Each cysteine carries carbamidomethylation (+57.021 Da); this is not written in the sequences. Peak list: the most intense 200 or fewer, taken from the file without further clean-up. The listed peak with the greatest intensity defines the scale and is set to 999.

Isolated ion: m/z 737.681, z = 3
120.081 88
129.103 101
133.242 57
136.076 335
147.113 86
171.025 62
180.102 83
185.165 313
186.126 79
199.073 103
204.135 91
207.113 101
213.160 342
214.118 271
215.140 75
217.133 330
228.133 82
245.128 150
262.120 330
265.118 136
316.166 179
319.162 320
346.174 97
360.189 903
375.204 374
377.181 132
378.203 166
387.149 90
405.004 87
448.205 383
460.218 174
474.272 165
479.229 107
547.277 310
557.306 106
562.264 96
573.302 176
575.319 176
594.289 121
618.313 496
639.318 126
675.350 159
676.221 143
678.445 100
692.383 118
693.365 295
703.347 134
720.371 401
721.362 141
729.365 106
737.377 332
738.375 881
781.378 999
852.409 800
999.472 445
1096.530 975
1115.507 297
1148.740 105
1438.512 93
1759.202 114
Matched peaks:
mz,ion
147.113,y1
204.135,y2
319.162,y3
448.205,y4
547.277,y5
618.313,y6
781.378,y7
852.409,y8
999.472,y9
1096.530,y10
213.160,b2
1115.507,b10
129.103,y1-H2O
185.165,a2
217.133,int PF-CO
228.133,int LN
245.128,int PF
316.166,int PFA
387.149,int PSSD
479.229,int PFAY
676.221,int PSSDCE
120.081,imm. F
136.076,imm. Y
Proposed peptide: LVLNPSSDCEPFAYAVEDGK
P(correct): 99%
Cleavages seen: 11 of 19 | Organism: Trichoplusia ni | Observed mass: 2210.021 Da | Order taken from the database: L1-V2, L3-E10

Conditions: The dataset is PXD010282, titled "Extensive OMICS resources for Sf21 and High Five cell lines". Species listed for the study: Spodoptera frugiperda and Trichoplusia ni. Recorded for this sample: strain: High Five; material: cells; extract: tryptic peptides, high pH reversed-phase prefractionated; method: MaxQuant Andromeda peak list, HCD FTMS. Proteolysis: trypsin. Where isotope peaks gave a fragment's charge, it was converted to its singly charged m/z.